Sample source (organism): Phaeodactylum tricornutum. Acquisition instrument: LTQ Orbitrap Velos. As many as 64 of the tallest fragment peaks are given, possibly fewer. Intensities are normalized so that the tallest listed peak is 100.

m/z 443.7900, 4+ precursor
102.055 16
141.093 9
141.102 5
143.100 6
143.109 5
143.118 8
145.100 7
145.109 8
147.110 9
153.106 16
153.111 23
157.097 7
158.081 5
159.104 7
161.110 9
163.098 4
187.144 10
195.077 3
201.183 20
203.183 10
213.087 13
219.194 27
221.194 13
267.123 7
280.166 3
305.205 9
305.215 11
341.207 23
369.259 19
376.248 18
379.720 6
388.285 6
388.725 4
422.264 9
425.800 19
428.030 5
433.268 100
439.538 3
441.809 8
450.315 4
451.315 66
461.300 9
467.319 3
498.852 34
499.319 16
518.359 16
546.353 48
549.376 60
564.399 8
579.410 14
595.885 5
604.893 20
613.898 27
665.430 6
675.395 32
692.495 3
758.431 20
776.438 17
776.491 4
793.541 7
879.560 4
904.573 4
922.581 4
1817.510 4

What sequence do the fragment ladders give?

With a charge of 4+, the precursor at m/z 443.7900 amounts to 1771.131 Da as a neutral molecule.

b series, read from the N-terminus, beginning at a proton (1.007):
b1 376.248: +375.241 = A with the terminal +304.21
b2 433.268: +57.020 = G
b3 546.353: +113.085 = L/I
b4 675.395: +129.042 = E
b5 776.438: +101.043 = T
Gap from the last b ion to MH+ - H2O: 977.69 = a gap (residues unknown)

Together the steps give (itraq8)-AGLET{977.69}, with each open stretch written as its mass. Any L could be I.

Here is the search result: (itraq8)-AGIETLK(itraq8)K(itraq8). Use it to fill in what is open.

977.69: LK(itraq8)K(itraq8), 977.685 by calculation
The peptide's calculated mass is 1771.134 Da.

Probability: 0.99
Explained peaks: imm. E (102.055) | tag ion (305.215) | b1 (376.248) | b2 (433.268) | y1 (451.315) | y3 2+ (498.852) | a3 (518.359) | b3 (546.353) | y4 2+ (549.376) | y5-H2O 2+ (604.893) | y5 2+ (613.898) | b4 (675.395) | b5-H2O (758.431) | b5 (776.438)